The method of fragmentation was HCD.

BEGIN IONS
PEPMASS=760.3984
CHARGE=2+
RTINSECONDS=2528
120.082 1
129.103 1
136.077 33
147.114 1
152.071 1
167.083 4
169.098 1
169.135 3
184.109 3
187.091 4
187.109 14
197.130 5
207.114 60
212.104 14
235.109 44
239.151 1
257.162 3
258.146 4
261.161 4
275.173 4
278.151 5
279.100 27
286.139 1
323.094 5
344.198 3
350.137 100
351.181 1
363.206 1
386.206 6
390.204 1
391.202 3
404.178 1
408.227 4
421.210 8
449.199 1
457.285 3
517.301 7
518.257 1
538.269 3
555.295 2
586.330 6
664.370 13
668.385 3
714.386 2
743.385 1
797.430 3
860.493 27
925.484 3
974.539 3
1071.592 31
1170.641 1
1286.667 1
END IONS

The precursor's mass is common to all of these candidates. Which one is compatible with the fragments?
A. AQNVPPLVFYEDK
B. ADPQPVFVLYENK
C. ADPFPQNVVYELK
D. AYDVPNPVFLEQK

The answer is D.

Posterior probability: 99%
Ion assignments: imm(F) (120.082), y1-H2O (129.103), imm(Y) (136.077), y1 (147.114), int VP-CO (169.135), int PN-CO (184.109), int VP (197.130), a2 (207.114), int PN (212.104), b2 (235.109), y2-H2O (257.162), y2-NH3 (258.146), int FL (261.161), y2 (275.173), int YD (279.100), int PVF (344.198), b3 (350.137), y3-H2O (386.206), int FLE (390.204), int VPNP (408.227), int PVFL (457.285), y4 (517.301), int PNPVF (555.295), int PVFLE (586.330), y5 (664.370), int PNPVFL (668.385), int PVFLEQ (714.386), y7 (860.493), y8 (974.539), y9 (1071.592)